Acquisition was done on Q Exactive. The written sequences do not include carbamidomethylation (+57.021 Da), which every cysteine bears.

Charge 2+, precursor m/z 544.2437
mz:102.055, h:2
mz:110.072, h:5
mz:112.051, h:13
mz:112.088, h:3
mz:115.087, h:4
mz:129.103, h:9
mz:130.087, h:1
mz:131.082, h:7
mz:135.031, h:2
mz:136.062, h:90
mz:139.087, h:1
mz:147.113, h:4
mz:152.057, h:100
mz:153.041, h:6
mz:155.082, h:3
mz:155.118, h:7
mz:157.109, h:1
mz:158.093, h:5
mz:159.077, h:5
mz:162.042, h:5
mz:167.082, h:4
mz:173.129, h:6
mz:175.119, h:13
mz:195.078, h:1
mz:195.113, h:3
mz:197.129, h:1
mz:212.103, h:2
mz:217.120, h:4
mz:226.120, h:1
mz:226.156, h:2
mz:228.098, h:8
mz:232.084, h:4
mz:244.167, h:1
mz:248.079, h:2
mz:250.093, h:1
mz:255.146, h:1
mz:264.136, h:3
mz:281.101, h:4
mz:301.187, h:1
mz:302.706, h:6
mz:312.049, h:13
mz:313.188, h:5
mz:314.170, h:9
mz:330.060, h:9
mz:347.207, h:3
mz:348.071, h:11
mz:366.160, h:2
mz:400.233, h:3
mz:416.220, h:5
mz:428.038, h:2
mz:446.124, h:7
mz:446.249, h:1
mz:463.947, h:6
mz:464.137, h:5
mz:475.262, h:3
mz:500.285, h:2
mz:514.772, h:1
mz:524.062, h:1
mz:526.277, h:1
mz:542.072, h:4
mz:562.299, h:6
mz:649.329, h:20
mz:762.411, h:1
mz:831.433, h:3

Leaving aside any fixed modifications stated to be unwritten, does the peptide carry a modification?
Yes. On the peptide: phosphorylation on S3.

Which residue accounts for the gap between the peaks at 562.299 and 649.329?
Between the peaks lies a gap of 87.030, matching serine (S), for which the residue mass is 87.032.

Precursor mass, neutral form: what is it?
Multiplying (m/z − 1.00728) by 2 gives a neutral mass of 1086.473 Da.

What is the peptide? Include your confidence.
SAS[+79.9663]ISSQATR (98%)

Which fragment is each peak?
| m/z | ion |
|---|---|
| 649.33 | y(6) |
| 175.12 | y(1) |
| 228.10 | b(3)-98 |
| 131.08 | a(2) |
| 562.30 | y(5) |
| 416.22 | y(8)-98(2+) |
| 159.08 | b(2) |
| 158.09 | y(1)-17 |
| 112.09 | imm R-17 |
| 347.21 | y(3) |
| 831.43 | y(8)-98 |
| 475.26 | y(4) |
| 157.11 | y(1)-18 |
| 762.41 | y(7) |

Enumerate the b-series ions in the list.
b2.

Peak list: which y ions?
y1, y3, y4, y5, y6 and y7.

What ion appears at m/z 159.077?
Assignment for m/z 159.077: b(2), i.e. the first 2 residues (SA), charge 1+.